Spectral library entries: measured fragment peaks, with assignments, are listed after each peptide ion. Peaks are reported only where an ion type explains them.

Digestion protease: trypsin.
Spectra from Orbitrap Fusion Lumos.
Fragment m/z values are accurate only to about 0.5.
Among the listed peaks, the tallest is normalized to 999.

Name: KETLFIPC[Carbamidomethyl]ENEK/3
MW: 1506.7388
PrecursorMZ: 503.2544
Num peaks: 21
101.1 41 a1+
120.1 207 imm(F)
129.1 770 y1-H2O+
147.1 57 y1+
230.2 68 a2+
240.1 63 b2-H2O+
258.1 327 b2+
373.1 68 y3-NH3+
388.7 552 y6++
390.1 135 y3+
472.3 171 b4+
473.2 62 b4+ M+1
501.2 130 y4-H2O+
519.2 122 y4+
619.4 588 b5+
679.2 269 y5+
690.3 34 y11++
732.4 78 b6+
759.3 41 y6-NH3+
776.3 999 y6+
777.4 54 y6+ M+1
ID confidence: 0.99